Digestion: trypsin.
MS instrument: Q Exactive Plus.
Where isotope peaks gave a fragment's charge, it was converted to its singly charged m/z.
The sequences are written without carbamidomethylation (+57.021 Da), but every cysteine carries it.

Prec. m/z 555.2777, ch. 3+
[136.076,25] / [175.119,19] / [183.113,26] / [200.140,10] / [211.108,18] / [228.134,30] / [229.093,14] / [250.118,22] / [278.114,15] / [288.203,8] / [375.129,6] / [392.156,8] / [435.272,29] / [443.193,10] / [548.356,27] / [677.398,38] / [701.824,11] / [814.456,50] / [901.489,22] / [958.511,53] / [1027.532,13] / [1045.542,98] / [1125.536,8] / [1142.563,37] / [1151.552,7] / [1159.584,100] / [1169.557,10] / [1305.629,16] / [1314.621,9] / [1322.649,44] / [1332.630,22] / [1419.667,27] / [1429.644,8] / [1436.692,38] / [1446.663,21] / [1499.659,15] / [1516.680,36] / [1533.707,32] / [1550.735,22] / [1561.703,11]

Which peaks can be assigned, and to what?
136.076 -> immonium Y; 175.119 -> y1; 200.140 -> a2; 211.108 -> b2-NH3; 228.134 -> b2; 229.093 -> NN internal; 250.118 -> NY-CO internal; 278.114 -> NY internal; 288.203 -> y2; 392.156 -> NNY internal; 435.272 -> y3; 548.356 -> y4; 677.398 -> y5; 814.456 -> y6; 901.489 -> y7; 958.511 -> y8; 1027.532 -> y9-H2O; 1045.542 -> y9; 1142.563 -> y10-NH3; 1159.584 -> y10; 1305.629 -> y11-NH3; 1322.649 -> y11; 1419.667 -> y12-NH3; 1436.692 -> y12; 1533.707 -> y13-NH3; 1550.735 -> y13

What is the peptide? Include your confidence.
1. LNNYNSGSHEIFLR [99%]

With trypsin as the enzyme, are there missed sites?
Count: 0.